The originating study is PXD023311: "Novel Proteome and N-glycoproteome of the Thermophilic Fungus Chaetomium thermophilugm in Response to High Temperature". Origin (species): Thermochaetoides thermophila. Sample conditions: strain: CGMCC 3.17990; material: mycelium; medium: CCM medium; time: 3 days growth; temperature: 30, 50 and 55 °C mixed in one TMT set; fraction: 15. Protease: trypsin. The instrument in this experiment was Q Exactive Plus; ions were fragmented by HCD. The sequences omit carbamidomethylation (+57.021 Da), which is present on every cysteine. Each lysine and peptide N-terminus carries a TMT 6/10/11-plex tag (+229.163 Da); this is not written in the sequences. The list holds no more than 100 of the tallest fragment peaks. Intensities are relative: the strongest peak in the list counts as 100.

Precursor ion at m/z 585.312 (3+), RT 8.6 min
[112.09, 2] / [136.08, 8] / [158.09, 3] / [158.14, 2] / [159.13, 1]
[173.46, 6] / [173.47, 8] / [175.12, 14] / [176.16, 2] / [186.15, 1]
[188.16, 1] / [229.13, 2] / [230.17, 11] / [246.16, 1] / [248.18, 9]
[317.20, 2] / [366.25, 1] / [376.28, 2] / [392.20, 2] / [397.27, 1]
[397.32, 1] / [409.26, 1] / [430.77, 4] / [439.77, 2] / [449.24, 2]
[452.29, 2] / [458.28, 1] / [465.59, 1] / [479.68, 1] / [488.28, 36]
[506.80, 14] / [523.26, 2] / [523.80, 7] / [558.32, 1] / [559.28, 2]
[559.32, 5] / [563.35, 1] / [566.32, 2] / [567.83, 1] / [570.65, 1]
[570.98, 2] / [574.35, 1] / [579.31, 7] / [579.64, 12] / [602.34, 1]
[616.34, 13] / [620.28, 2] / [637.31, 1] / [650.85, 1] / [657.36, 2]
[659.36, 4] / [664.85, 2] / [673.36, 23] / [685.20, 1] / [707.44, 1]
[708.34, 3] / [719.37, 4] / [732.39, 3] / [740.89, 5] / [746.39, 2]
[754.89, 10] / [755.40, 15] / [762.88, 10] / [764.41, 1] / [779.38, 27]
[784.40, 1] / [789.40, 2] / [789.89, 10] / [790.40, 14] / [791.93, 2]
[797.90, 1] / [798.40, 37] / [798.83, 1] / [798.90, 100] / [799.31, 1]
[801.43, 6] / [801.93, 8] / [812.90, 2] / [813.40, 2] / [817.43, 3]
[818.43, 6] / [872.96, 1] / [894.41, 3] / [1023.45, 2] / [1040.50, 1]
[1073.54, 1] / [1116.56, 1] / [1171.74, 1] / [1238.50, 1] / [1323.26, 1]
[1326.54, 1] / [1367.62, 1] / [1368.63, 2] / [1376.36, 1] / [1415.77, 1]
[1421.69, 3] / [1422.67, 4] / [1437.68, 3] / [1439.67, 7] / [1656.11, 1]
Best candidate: SGKEDAANNYAR (99%)
Modifications: only the fixed ones
Molecular formula: C68[13C]8H122N20[15N]2O25
Theoretical neutral mass: 1752.9161 Da
Protein: Tubulin alpha chain (CTHT_0073290, G0SHT4)
Location: 95-106
Taxon: Chaetomium thermophilum
Measured neutral mass: 1752.914 Da
Assignments:
175.12 y1
246.16 y2
523.26 y4
637.31 y5
708.34 y6
779.38 y7
894.41 y8
1023.45 y9
719.37 y11^2
317.20 b1
366.25 b3^2
430.77 b4^2
488.28 b5^2
523.80 b6^2
559.32 b7^2
616.34 b8^2
673.36 b9^2
754.89 b10^2
158.09 y1-NH3
229.13 y2-NH3
392.20 y3-NH3
620.28 y5-NH3
664.85 b9-NH3^2
579.31 precursor-H2O^3
579.64 precursor-NH3^3
112.09 imm R-NH3
136.08 imm Y
230.17 tag ion
755.40 b10^2+i